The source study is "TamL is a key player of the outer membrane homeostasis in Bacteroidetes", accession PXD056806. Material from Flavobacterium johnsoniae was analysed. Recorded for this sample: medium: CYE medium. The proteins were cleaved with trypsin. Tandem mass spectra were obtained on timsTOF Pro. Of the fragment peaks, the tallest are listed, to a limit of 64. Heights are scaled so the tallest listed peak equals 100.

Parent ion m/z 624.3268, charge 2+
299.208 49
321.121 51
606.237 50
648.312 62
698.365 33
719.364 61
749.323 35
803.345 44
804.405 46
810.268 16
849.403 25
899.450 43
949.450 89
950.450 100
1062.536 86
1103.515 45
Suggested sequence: GKITEADSIADK [0.90]
Elemental formula: C52H90N14O21
Precursor error: -1.2 ppm
Share of listed intensity explained: 53%
Bond coverage: 4 of 11
Observed mass: 1246.639 Da
Peak annotations:
- b(3)+, 299.208
- y(6)+, 648.312
- y(7)+, 719.364
- y(9)+, 949.450
- y(9)+ isotope, 950.450
- y(10)+, 1062.536